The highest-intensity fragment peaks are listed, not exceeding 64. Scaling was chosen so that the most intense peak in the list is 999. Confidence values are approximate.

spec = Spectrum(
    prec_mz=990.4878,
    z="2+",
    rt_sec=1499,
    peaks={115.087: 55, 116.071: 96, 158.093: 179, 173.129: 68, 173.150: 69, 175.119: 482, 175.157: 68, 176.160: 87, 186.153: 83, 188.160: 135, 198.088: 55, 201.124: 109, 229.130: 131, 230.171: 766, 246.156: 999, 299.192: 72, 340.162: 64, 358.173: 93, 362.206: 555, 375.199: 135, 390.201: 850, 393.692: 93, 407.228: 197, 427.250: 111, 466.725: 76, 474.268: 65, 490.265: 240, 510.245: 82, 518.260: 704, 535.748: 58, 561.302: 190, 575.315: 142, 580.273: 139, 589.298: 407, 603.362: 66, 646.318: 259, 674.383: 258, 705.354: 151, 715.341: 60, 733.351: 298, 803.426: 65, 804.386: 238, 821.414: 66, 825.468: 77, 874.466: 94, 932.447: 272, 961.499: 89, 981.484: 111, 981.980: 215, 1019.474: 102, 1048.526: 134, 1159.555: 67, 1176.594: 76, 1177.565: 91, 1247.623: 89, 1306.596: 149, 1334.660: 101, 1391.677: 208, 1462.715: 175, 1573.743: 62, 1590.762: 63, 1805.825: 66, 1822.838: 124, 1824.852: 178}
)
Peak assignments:
246.156	y2
390.201	b1
230.171	whole tag
518.260	b2
362.206	a1
175.119	y1
589.298	b3
733.351	b5
932.447	b7
646.318	b4
674.383	y6
490.265	a2
804.386	b6
981.980	precursor-NH3++
1391.677	y14
561.302	a3
158.093	y1-NH3
1462.715	y15
705.354	a5
1306.596	b11
575.315	y5
375.199	y3
1048.526	y10
229.130	y2-NH3
981.484	precursor-H2O++
201.124	VT internal
1019.474	b8
1334.660	y13
874.466	y8
358.173	y3-NH3
961.499	y9
1247.623	y12
1176.594	y11
173.129	VT-CO internal
803.426	y7
474.268	y4
1590.762	y16
1573.743	y16-NH3
715.341	b5-H2O
Rank 1: [+229.1629]-C[+57.0215]QAGSAQSSAEVTVEAR (prob. 99%)
Modified residues: a TMT 6/10/11-plex tag on the N-terminus and carbamidomethylation on C1 | Chemical formula: C76[13C]4H135N24[15N]O31S | Precursor mass error: +1.5 ppm | Share of listed intensity explained: 80% | From protein: Obscurin (Obscn, A2AAJ9) | Species: Mus musculus | Stretches of unproven order: none

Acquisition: Sample origin: Mus musculus. Sample conditions: strain: C57BL/6 background; material: tibialis anterior muscle; health: mixed: healthy and Duchenne muscular dystrophy models; multiplexed genotypes: wild type, mdx, mdx52 (3 mice each); fraction: IEF fraction 49. The digestion used trypsin. Measured on Q Exactive (HCD).